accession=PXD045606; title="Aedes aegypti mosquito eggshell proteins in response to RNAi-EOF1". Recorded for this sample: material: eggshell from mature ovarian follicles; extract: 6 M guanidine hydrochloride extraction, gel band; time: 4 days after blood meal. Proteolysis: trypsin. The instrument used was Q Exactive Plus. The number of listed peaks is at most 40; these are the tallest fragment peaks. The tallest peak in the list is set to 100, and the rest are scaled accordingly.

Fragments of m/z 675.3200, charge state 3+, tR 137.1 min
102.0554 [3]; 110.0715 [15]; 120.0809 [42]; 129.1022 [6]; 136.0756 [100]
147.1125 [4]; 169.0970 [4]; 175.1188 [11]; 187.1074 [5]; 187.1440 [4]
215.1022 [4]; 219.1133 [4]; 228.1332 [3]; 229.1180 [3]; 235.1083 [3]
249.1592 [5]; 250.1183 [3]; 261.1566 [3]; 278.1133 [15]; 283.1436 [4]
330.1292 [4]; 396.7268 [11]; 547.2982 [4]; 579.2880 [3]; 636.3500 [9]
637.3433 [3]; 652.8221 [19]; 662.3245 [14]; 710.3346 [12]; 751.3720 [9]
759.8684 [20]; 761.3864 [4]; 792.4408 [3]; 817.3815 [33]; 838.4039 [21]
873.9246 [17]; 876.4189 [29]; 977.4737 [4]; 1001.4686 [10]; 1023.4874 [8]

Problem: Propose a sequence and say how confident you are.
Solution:
#1 RGGYLDVDFYSDTNVFR, secure

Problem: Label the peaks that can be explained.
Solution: 120.0809 is imm F, 136.0756 is imm Y, 175.1188 is y1, 187.1074 is internal DV-28, 215.1022 is internal DV, 229.1180 is internal LD, 278.1133 is internal GGY, 330.1292 is internal DVD, 547.2982 is b5, 636.3500 is y5, 662.3245 is b6, 751.3720 is y6, 761.3864 is b7, 838.4039 is y7, 876.4189 is b8, 1001.4686 is y8, 1023.4874 is b9

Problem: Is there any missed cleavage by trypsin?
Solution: After R1; 1 in total.

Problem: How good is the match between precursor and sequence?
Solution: By calculation the m/z is 675.3218, which means an error of -2.7 ppm.

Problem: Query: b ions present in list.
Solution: b5, b6, b7, b8 and b9.

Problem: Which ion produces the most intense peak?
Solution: The ion imm Y gives the peak at m/z 136.0756; it corresponds to the immonium ion of tyrosine.